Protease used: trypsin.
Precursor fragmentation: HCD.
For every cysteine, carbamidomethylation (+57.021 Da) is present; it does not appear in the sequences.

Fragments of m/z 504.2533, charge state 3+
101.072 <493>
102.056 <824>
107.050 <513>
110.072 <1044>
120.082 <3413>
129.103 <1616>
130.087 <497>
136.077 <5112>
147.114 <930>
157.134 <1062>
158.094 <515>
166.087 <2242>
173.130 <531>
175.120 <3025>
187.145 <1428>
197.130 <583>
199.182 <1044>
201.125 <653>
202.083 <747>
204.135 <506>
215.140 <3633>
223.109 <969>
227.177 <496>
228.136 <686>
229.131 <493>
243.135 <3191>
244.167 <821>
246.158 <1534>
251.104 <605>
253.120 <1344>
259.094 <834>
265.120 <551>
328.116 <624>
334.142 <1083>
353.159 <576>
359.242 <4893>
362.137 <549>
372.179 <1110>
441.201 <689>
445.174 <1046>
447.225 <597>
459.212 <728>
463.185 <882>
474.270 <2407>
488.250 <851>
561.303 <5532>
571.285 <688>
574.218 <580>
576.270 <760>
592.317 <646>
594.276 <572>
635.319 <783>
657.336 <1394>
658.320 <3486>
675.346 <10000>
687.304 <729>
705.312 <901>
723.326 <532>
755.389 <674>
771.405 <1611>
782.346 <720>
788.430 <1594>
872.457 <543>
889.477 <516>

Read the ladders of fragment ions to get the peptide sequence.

Precursor record: m/z 504.2533 | charge 3+ | neutral mass 1509.738 Da.

y series read C-terminus first; origin at water plus a proton (19.018):
y1 175.120: +156.102 = R
y2 246.158: +71.038 = A
y3 359.242: +113.084 = L/I
y4 474.270: +115.028 = D
y5 561.303: +87.033 = S
y6 675.346: +114.043 = N
y7 788.430: +113.084 = L/I
y8 889.477: +101.047 = T
Step from the final y ion to the whole peptide (MH+): 621.27 = an unassigned stretch

b ladder, read from the N-terminal end, beginning with a proton (1.007):
b2 243.135: +242.128 = a gap, perhaps E + L/I, or K + N
b3 372.179: +129.044 = E
b4 459.212: +87.033 = S
b6 723.326: +264.114 = a gap, perhaps T + Y

Given the precursor mass, the b ion at 459.212 and the y ion at 889.477 break bonds that are 163.06 apart: Y

Result: <gap 242.128>ESYTLNSDLAR, incomplete where a mass is shown. Any L could be I.

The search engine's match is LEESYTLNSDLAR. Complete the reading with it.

242.128 = LE (calculated 242.127)
The whole peptide comes to 1509.731 Da, against 1509.738 measured.

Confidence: confident
Explained peaks: 102.056 [imm(E)] | 136.077 [imm(Y)] | 158.094 [y1-NH3+] | 175.120 [y1+] | 202.083 [internal NS] | 215.140 [a2+] | 223.109 [internal SY-CO] | 228.136 [internal LN] | 229.131 [y2-NH3+] | 243.135 [b2+] | 246.158 [y2+] | 251.104 [internal SY] | 259.094 [internal EE] | 265.120 [internal YT] | 359.242 [y3+] | 372.179 [b3+] | 441.201 [b4-H2O+] | 459.212 [b4+] | 474.270 [y4+] | 561.303 [y5+] | 657.336 [y6-H2O+] | 658.320 [y6-NH3+] | 675.346 [y6+] | 705.312 [b6-H2O+] | 723.326 [b6+] | 771.405 [y7-NH3+] | 788.430 [y7+] | 872.457 [y8-NH3+] | 889.477 [y8+]